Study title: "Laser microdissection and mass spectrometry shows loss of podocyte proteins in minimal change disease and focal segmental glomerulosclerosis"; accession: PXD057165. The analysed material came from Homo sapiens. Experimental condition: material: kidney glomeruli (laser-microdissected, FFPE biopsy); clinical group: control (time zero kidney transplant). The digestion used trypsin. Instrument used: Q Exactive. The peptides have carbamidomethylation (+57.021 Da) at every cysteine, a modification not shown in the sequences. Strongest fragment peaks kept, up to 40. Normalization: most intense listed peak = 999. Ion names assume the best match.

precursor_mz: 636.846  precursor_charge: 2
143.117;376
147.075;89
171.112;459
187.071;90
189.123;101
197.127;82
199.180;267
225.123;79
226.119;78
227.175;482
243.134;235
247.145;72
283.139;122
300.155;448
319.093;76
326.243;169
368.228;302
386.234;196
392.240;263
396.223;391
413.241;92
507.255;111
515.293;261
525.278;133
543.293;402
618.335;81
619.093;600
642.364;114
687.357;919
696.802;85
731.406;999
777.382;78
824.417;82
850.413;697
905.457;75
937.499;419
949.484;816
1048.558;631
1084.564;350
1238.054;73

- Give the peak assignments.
    143.117 a2
  171.112 b2
  189.123 y2
  226.119 internal PGA
  283.139 internal PGAG
  300.155 b3
  396.223 internal PGAGL
  413.241 b4
  543.293 internal PGAGLF
  731.406 y8
  824.417 b9
  937.499 b10
  1084.564 b11

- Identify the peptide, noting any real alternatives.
  GLELEPGAGLFVA - 0.99

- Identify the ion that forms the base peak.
  The ion y8 gives the peak at m/z 731.406; it corresponds to the last 8 residues (PGAGLFVA), charge 1+.

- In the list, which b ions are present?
  b2, b3, b4, b9, b10 and b11.

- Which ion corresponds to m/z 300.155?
  You are looking at b3 at m/z 300.155, which corresponds to the first 3 residues (GLE), charge 1+.